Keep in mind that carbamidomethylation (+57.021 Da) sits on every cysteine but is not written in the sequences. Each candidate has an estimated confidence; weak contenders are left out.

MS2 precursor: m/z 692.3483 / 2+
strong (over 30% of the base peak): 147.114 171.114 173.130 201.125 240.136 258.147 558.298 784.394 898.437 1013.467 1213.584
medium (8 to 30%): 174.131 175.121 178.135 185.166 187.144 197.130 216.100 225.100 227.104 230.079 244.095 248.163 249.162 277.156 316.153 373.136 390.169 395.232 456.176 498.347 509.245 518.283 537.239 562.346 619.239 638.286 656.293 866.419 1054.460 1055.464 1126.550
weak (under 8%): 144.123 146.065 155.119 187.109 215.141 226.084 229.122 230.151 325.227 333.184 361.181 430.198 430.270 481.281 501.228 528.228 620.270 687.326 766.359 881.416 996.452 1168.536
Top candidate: AVSIDNPEYFTK - high, 99%
Mods: none; Formula: C63H94N14O21; Precursor error: +7.4 ppm; Explained intensity: 72%; Measured neutral mass: 1382.682 Da
Annotation:
* 147.11 = y1
* 171.11 = b2
* 173.13 = internal SI-CO
* 174.13 = internal SI-CO isotope
* 187.11 = internal VS
* 201.13 = internal SI
* 227.10 = internal PE
* 229.12 = internal ID
* 230.08 = internal DN
* 230.15 = a3
* 240.14 = b3-H2O
* 248.16 = y2
* 258.15 = b3
* 316.15 = internal SID
* 390.17 = internal PEY
* 395.23 = y3
* 430.20 = internal SIDN
* 456.18 = internal DNPE
* 537.24 = internal PEYF
* 558.30 = y4
* 638.29 = internal PEYFT
* 784.39 = y6
* 881.42 = y7-NH3
* 898.44 = y7
* 1013.47 = y8
* 1126.55 = y9
* 1213.58 = y10

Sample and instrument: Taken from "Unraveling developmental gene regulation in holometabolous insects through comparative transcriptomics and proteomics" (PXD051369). The sample was taken from Bombyx mori. The peptides result from digestion with trypsin. The peptide ions were fragmented by HCD; the mass spectrometer was Orbitrap Exploris 480.